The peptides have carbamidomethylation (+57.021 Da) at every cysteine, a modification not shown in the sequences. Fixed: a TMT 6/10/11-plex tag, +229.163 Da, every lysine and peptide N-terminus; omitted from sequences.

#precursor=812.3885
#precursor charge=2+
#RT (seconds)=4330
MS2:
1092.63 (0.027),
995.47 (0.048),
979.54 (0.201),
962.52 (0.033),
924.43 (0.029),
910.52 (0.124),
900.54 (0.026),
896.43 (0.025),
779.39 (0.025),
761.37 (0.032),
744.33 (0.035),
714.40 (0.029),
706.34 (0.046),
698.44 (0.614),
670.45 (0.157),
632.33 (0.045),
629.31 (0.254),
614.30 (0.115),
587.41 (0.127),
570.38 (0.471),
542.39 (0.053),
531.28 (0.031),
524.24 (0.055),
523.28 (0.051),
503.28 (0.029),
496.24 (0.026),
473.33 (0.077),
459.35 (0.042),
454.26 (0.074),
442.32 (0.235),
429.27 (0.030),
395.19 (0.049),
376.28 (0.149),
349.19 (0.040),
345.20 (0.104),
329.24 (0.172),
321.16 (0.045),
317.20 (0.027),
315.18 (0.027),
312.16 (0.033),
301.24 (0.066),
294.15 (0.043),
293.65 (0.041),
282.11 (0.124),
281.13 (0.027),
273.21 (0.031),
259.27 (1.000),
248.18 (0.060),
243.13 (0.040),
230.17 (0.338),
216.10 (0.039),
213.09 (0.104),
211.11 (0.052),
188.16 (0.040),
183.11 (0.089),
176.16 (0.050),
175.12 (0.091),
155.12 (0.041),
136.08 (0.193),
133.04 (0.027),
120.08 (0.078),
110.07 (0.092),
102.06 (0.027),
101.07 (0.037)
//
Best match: DWTFTN[Deamidated]AGYYR
Match confidence: fair
Assignments:
- Imm-F, 120.08
- Imm-Y, 136.08
- y1, 175.12
- tag ion, 230.17
- a1, 317.20
- y2-NH3, 321.16
- b1, 345.20
- a2, 503.28
- b2, 531.28
- y5, 629.31
- b3, 632.33
- y6, 744.33
- b4, 779.39
- b6, 995.47

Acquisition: Organism of origin: Bacillus subtilis PY79. The sample: strain: PY79; material: mature spores; extract: high pH reversed-phase peptide fraction; fraction: 3. Protein cleavage by trypsin. What were the spectra measured on? Orbitrap Fusion.